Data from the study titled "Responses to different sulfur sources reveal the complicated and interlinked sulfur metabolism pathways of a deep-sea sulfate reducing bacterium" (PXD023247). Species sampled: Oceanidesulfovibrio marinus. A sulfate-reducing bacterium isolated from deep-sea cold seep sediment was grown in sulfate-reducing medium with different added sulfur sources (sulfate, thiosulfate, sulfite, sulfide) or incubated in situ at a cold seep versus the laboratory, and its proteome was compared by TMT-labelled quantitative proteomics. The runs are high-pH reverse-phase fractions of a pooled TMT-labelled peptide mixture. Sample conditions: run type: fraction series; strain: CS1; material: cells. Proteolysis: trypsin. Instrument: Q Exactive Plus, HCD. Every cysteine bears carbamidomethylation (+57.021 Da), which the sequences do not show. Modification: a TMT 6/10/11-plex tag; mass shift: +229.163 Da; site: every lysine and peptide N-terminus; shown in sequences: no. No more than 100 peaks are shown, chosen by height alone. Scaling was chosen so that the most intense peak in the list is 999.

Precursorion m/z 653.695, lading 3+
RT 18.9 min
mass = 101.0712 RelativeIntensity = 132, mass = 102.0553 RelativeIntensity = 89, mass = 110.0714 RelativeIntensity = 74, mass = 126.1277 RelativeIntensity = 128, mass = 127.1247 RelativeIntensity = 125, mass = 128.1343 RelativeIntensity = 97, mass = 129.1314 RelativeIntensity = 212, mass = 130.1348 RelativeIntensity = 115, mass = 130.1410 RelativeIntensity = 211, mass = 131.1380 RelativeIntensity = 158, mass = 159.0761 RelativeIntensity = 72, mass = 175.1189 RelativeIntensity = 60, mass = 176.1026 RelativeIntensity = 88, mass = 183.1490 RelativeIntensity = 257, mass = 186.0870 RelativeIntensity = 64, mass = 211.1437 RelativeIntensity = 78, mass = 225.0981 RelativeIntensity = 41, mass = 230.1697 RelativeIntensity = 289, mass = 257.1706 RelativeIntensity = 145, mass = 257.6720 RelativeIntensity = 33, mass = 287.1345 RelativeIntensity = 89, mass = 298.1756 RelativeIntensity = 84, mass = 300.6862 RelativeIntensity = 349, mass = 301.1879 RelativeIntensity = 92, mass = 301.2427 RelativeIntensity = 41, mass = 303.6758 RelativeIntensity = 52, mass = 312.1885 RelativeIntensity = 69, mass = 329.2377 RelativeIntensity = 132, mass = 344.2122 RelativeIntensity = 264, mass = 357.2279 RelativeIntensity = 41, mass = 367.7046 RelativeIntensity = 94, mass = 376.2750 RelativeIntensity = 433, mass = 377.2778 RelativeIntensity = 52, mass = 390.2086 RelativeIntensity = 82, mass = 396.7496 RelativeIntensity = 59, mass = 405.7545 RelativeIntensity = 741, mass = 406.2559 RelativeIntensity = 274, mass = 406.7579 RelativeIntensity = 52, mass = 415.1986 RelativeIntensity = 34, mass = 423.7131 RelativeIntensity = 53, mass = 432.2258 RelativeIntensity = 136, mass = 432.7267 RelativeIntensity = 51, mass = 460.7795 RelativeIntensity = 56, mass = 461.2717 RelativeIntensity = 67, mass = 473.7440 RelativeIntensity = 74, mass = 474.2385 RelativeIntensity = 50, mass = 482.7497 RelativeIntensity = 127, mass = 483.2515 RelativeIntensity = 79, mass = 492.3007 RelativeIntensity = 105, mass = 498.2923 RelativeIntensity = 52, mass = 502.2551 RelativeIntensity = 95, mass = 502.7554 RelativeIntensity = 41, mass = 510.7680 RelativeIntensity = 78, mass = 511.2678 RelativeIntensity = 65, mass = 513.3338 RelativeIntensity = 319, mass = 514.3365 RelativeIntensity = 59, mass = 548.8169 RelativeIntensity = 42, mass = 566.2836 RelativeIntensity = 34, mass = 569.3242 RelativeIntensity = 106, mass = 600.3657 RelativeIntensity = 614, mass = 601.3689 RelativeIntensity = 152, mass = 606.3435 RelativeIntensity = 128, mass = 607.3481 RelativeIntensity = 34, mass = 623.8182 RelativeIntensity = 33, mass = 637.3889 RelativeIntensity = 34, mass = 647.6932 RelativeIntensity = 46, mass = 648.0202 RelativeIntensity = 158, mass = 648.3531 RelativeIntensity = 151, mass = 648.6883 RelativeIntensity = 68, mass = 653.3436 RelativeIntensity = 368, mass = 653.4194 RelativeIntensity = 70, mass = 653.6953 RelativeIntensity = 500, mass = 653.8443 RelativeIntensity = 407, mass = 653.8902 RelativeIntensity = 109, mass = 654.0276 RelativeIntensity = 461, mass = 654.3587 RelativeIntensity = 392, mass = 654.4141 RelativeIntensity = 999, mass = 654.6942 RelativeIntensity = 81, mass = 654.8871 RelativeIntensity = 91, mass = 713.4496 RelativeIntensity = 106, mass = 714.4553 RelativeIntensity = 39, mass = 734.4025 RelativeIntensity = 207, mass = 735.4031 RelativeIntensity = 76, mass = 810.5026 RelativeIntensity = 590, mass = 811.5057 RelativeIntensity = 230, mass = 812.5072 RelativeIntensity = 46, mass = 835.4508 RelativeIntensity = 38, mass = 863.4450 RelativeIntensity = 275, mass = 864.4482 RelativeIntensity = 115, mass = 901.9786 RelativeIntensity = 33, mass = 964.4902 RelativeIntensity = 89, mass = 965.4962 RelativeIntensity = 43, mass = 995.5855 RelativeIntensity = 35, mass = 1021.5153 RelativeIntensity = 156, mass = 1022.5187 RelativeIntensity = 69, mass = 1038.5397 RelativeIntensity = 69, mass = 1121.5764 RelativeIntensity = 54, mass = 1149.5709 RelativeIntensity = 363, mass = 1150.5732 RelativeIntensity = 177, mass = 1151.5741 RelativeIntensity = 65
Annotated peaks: y_1 +K 376.28, y_2 +H 513.33, y_2^2 257.17, y_3 +S 600.37, y_3^2 300.69, y_4 +I 713.45, y_4^2 357.23, y_5 +P 810.50, y_5^2 405.75, y_7 +GQ 995.59, y_7^2 498.29, y_8^2 +T 548.82, b_1 +V 329.24, b_2 +Y 492.30, b_3 +N 606.34, b_4 +Q 734.40, b_5 +E 863.45, b_6 +T 964.49, b_7 +G 1021.52, b_8 +Q 1149.57, y_5-H2O^2 396.75, y_6-H2O^2 460.78, y_6-NH3^2 461.27, a_1 301.24, a_5 835.45, a_8 1121.58, precursor-H2O^3 647.69, precursor-NH3^3 648.02, precursor^3 653.70, int(TG) 159.08, int(PI-CO) 183.15, int(GQ) 186.09, int(PI) 211.14, int(SH) 225.10, int(TGQ) 287.13, int(PIS) 298.18, imm(Q) 101.07, imm(E) 102.06, imm(H) 110.07, intact tag 230.17, tag reporter 126.13, tag reporter 127.12, tag reporter 128.13, tag reporter 129.13, tag reporter 130.13, tag reporter 130.14, tag reporter 131.14, y_2^2 M+1 257.67, y_3^2 M+1 301.19, y_1 M+1 377.28, y_5^2 M+1 406.26, y_5^2 M+2 406.76, y_2 M+1 514.34, y_3 M+1 601.37, b_3 M+1 607.35, precursor-NH3^3 M+1 648.35, precursor-NH3^3 M+2 648.69, precursor^3 M+1 654.03, precursor^3 M+2 654.36, precursor^3 M+3 654.69, y_4 M+1 714.46, b_4 M+1 735.40, y_5 M+1 811.51, y_5 M+2 812.51, b_5 M+1 864.45, b_6 M+1 965.50, b_7 M+1 1022.52, b_8 M+1 1150.57, b_8 M+2 1151.57
Suggested sequence: VYNQETGQPISHK
Conf.: 99%
Calculated mass: 1958.0627 Da | Share of listed intensity explained: 74% | Bond coverage: 12 of 12 | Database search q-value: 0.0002 | Source protein: DUF1722 domain-containing protein (DQK91_11510, A0A6P1ZGQ4) | Residues: 126-138 | Order not fixed by the main ion series: none